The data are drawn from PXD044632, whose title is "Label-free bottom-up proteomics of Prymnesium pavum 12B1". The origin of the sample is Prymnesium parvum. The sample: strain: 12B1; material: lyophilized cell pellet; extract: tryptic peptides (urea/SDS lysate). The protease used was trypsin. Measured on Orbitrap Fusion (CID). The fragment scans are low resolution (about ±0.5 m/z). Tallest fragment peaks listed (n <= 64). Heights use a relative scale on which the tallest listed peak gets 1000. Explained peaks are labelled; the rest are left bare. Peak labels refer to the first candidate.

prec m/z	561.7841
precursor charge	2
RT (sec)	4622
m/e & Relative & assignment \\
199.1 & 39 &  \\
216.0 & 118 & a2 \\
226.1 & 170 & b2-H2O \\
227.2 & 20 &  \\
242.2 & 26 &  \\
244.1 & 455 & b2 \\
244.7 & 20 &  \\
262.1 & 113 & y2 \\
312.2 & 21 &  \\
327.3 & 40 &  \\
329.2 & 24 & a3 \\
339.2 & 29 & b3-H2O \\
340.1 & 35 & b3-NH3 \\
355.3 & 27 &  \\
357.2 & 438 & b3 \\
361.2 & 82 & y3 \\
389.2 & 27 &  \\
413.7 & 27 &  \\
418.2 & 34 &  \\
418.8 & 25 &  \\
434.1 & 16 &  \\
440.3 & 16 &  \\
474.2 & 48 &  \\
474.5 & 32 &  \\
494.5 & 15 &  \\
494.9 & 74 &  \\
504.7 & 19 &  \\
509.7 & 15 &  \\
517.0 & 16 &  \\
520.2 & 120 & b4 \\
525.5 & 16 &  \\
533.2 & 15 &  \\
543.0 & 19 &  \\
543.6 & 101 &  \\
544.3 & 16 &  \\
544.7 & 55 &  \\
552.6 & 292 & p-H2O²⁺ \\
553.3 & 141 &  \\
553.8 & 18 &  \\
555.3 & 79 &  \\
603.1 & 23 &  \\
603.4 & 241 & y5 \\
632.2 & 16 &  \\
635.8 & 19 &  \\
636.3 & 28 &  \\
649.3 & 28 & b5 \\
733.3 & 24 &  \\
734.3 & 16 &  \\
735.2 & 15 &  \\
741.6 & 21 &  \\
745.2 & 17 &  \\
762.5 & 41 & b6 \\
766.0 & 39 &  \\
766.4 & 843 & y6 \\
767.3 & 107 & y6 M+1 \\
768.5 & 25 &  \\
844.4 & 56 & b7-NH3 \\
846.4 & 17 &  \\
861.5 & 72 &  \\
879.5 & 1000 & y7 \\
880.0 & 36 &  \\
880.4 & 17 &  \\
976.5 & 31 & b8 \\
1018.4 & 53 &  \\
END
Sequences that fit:
- NELYELVDK (99%)
Modified residues: none
Theoretical neutral mass: 1121.5605 Da
Error: -6.1 ppm
Share of listed intensity explained: 74%
Backbone bonds with an ion: 7 of 8
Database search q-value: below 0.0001
Protein match: Uncharacterized protein (AB1Y20_009735, A0AB34K6R8)
Protein's organism: Prymnesium parvum
Residues whose order the peaks leave open: N1-E2